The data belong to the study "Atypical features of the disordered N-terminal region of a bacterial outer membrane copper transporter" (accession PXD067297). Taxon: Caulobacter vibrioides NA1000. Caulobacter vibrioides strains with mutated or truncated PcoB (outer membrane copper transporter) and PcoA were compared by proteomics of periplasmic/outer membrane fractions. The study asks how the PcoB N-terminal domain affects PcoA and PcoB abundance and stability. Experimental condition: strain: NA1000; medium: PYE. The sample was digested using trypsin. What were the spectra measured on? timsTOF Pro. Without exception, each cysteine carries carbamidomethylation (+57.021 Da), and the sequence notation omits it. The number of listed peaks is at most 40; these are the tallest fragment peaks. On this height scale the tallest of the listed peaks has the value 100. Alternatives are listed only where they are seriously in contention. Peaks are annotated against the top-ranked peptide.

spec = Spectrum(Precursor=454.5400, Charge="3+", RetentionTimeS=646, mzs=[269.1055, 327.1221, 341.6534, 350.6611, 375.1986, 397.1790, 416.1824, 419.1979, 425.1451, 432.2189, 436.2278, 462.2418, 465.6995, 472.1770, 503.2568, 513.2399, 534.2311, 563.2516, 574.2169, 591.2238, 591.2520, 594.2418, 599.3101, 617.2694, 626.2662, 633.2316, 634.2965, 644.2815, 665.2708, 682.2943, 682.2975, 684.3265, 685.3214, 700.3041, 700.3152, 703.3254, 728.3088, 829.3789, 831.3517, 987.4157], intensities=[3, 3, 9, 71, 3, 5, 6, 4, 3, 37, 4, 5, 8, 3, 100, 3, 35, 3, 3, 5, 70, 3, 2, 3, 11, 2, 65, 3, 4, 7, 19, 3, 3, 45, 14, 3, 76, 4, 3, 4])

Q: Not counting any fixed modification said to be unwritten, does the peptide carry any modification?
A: No modification to report.

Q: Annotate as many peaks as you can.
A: HM internal = 269.1055; y3 = 375.1986; b3 = 419.1979; y4 = 432.2189; b8++ = 465.6995; y5 = 503.2568; b4 = 534.2311; b5 = 591.2520; b11++ = 594.2418; y6-NH3 = 617.2694; y6 = 634.2965; a6 = 700.3152; b6 = 728.3088; b9 = 987.4157

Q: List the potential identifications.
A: FRDDGHMAGAER
Probability correct: 0.99

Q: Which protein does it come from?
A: Methyl-accepting chemotaxis protein (CCNA_02402, A0A0H3CAJ9), residues 56 to 67.

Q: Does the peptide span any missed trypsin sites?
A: No cut occurred after R2, so the count is 1.

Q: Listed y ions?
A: y3, y4, y5 and y6.

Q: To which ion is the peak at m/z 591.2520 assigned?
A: It is b5 at m/z 591.2520: the first 5 residues (FRDDG), charge 1+.